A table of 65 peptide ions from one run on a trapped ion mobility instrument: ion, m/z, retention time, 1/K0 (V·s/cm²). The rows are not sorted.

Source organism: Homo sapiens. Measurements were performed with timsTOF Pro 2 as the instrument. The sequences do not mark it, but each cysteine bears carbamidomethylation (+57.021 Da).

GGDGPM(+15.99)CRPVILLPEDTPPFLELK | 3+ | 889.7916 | 93.9 min | 1.015
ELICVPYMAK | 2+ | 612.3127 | 71.4 min | 0.946
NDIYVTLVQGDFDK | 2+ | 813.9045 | 79.5 min | 1.089
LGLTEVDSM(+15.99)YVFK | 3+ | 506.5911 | 60.4 min | 0.818
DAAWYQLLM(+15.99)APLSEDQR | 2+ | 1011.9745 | 97.2 min | 1.170
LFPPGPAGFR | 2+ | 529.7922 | 63.7 min | 0.834
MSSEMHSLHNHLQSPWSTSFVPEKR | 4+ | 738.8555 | 57.9 min | 1.038
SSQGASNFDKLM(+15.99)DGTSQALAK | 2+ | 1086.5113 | 53.3 min | 1.229
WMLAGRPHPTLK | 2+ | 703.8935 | 47.0 min | 1.055
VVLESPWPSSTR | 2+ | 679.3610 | 64.5 min | 0.996
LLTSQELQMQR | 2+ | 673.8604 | 54.9 min | 0.987
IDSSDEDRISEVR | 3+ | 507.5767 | 39.9 min | 0.784
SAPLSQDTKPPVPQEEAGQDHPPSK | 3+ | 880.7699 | 43.7 min | 1.028
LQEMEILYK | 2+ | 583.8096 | 63.5 min | 0.944
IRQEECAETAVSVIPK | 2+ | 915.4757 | 54.2 min | 1.191
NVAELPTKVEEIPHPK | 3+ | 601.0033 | 56.8 min | 0.901
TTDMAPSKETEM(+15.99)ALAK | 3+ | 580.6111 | 40.4 min | 0.911
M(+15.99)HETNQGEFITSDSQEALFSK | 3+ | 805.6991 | 61.9 min | 0.972
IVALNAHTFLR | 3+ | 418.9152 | 61.7 min | 0.802
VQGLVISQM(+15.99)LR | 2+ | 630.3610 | 60.1 min | 0.995
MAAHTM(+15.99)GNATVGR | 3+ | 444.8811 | 14.0 min | 0.798
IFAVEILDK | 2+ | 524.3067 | 75.7 min | 0.875
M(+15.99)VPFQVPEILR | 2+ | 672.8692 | 84.4 min | 0.972
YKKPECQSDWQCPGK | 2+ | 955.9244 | 29.1 min | 1.139
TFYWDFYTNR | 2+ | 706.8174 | 80.2 min | 1.004
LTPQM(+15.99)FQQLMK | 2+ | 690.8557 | 68.5 min | 1.008
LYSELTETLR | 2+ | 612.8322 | 62.3 min | 0.958
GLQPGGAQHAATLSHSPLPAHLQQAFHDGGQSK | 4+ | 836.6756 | 56.5 min | 1.082
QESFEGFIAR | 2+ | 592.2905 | 62.4 min | 0.925
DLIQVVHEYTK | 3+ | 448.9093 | 70.3 min | 0.813
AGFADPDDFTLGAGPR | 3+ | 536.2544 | 74.7 min | 0.848
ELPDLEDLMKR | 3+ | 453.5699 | 77.1 min | 0.791
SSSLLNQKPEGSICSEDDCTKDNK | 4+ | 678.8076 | 42.4 min | 0.978
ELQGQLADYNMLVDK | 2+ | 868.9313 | 74.0 min | 1.127
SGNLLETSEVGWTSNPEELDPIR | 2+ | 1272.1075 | 89.4 min | 1.306
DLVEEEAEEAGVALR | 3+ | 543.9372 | 78.6 min | 0.856
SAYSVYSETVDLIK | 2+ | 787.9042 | 79.1 min | 1.090
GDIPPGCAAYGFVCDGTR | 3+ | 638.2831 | 67.1 min | 0.924
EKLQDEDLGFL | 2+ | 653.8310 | 75.8 min | 0.978
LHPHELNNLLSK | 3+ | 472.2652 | 44.5 min | 0.806
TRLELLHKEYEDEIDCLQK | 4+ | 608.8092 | 63.2 min | 0.896
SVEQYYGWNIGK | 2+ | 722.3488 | 64.9 min | 1.017
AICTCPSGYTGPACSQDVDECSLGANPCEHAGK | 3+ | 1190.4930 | 58.3 min | 1.119
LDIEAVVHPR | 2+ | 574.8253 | 59.4 min | 0.968
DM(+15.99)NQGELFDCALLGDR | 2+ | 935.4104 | 81.6 min | 1.125
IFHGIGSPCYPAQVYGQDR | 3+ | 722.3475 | 61.3 min | 0.927
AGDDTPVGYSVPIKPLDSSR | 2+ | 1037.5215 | 65.9 min | 1.197
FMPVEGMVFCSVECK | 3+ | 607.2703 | 83.6 min | 0.918
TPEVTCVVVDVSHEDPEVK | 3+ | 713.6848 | 67.9 min | 1.012
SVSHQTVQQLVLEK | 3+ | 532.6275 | 50.3 min | 0.805
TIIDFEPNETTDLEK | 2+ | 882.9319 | 72.8 min | 1.097
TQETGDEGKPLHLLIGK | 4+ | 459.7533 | 55.7 min | 0.831
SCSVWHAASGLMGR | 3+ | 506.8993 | 58.7 min | 0.811
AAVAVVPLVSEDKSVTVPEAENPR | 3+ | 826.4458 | 71.5 min | 1.120
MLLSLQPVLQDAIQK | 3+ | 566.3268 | 91.4 min | 0.891
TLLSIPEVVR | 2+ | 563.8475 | 77.2 min | 0.910
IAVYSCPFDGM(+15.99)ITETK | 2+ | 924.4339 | 68.2 min | 1.137
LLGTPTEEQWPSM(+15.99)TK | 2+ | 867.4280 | 61.2 min | 1.099
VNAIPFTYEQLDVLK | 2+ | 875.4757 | 89.9 min | 1.123
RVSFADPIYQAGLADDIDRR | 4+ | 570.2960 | 70.9 min | 0.900
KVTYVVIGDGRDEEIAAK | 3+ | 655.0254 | 51.4 min | 0.997
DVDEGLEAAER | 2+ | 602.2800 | 46.9 min | 0.932
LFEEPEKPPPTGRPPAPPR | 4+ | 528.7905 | 48.3 min | 0.903
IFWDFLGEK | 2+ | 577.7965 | 89.7 min | 0.903
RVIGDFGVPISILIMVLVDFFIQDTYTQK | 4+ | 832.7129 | 107.8 min | 1.075